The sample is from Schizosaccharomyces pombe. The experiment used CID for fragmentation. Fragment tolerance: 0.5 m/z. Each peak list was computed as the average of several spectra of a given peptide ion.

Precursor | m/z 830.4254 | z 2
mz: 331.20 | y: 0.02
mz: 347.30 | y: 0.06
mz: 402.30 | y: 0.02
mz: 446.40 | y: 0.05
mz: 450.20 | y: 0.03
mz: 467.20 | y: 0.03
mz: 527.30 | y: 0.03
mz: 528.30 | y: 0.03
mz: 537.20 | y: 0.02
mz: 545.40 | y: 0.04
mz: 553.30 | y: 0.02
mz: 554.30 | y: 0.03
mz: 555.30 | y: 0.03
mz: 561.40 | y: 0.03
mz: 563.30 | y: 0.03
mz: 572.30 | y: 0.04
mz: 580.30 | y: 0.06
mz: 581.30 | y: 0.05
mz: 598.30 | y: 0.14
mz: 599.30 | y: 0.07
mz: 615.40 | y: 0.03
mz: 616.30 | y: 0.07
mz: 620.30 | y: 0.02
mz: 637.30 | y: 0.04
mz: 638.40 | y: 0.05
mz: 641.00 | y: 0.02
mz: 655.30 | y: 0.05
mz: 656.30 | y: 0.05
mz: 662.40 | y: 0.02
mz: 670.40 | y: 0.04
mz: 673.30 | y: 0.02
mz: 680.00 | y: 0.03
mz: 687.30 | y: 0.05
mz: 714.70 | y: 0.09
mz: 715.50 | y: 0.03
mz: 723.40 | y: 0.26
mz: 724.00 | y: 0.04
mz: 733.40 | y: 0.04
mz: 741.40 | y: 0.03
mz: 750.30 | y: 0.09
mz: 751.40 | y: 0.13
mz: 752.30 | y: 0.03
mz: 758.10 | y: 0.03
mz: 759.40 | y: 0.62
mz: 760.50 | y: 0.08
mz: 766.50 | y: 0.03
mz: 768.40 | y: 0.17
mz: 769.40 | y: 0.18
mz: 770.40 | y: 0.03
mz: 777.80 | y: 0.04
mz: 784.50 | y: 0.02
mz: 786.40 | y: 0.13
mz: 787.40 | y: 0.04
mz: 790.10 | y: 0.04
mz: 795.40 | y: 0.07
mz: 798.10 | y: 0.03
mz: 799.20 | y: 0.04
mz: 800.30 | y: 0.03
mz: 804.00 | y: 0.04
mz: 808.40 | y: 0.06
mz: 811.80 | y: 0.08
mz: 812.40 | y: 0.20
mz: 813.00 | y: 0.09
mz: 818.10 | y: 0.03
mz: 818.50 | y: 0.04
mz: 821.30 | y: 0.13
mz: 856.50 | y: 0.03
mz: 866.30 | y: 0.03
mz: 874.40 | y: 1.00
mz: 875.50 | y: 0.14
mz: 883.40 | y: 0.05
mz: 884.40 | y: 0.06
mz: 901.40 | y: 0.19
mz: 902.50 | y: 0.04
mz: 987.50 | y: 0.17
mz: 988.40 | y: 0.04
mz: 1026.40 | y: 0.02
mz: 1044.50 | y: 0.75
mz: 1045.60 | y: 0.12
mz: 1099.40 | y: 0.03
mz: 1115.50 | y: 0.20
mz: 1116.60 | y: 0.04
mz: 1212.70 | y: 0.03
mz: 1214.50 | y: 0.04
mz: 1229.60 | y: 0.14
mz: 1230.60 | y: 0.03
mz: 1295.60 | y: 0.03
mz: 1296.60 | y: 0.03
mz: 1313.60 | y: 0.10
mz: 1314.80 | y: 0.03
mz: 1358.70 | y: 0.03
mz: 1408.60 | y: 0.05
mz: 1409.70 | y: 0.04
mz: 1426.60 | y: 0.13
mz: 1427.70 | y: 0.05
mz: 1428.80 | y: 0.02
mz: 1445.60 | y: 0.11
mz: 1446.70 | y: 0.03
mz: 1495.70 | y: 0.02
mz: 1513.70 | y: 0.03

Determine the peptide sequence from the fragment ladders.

A neutral mass of 1658.836 Da follows from the precursor at m/z 830.4254 with charge 2+.

y ions read from the C-terminal end; the starting point is water plus a proton (19.018):
y? 347.30: +328.28 = residues left unassigned
y? 446.40: +99.10 = V
y? 561.40: +115.00 = D
y? 662.40: +101.00 = T
y? 759.40: +97.00 = P
y? 874.40: +115.00 = D
y? 987.50: +113.10 = L/I
y? 1044.50: +57.00 = G
y? 1115.50: +71.00 = A
y? 1229.60: +114.10 = N
y? 1358.70: +129.10 = E
y? 1445.60: +86.90 = S
Last y ion to whole peptide (MH+): 214.24 = possibly D + V, or L/I + T (order not shown)

The b ions, taken from the N-terminus, build up from a proton (1.007):
b? 616.30: +615.29 = residues left unassigned
b? 673.30: +57.00 = G
b? 786.40: +113.10 = L/I
b? 901.40: +115.00 = D
b? 1099.40: +198.00 = possibly P + T, or V + V (order not shown)
b? 1214.50: +115.10 = D
b? 1313.60: +99.10 = V
b? 1426.60: +113.00 = L/I
b? 1513.70: +87.10 = S
The gap from the last b ion to the whole peptide (MH+, less water) is 128.13, which corresponds to K/Q

Sequence with mass gaps: (214.24 Da)SENAGLDPTDVLS(K/Q). L is written for L/I.

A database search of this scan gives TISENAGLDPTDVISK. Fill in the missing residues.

The gap of 214.24 is TI, calculated 214.132.
Calculated mass 1658.836 Da; observed 1658.836 Da.

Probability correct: 0.99
Interpreted peaks: y3 347.30, y4 446.40, b5-H2O 527.30, b5-NH3 528.30, y5 561.40, b6-H2O 598.30, b6 616.30, b7-H2O 655.30, b7-NH3 656.30, y6 662.40, b7 673.30, y14 2+ 723.40, y7-H2O 741.40, y7 759.40, y7 M+1 760.50, b8-H2O 768.40, b8-NH3 769.40, b8-NH3 M+1 770.40, b8 786.40, b8 M+1 787.40, precursor-H2O 2+ 821.30, y8-H2O 856.50, y8 874.40, y8 M+1 875.50, b9-H2O 883.40, b9-NH3 884.40, b9 901.40, b9 M+1 902.50, y9 987.50, y9 M+1 988.40, y10 1044.50, y10 M+1 1045.60, b11 1099.40, y11 1115.50, y11 M+1 1116.60, b12 1214.50, y12 1229.60, y12 M+1 1230.60, b13-H2O 1295.60, b13-NH3 1296.60, b13 1313.60, y13 1358.70, b14-H2O 1408.60, b14 1426.60, y14 1445.60, y14 M+1 1446.70, b15-H2O 1495.70, b15 1513.70